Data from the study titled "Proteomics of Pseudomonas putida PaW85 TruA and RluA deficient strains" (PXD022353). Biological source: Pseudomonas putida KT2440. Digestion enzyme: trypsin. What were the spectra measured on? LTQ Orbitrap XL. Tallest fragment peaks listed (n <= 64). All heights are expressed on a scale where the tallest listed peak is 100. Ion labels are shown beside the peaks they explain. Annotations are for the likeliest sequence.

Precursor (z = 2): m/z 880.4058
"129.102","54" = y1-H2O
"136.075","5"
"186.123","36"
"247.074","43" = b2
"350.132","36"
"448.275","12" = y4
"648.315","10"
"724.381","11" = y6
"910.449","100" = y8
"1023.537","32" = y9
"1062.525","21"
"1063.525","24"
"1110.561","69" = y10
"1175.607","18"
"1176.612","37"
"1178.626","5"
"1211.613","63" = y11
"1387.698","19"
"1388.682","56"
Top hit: MDSSQTSLGEFESTLK, 90%
PTMs: none | Molecular formula: C73H118N18O30S | Monoisotopic mass: 1758.7982 Da | Precursor error: -0.7 ppm | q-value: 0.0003 | Taxon: Pseudomonas putida | Observed mass: 1758.797 Da | Stretches of unproven order: M1-D2, S3-Q5, G9-E10, F11-E12, S13-K16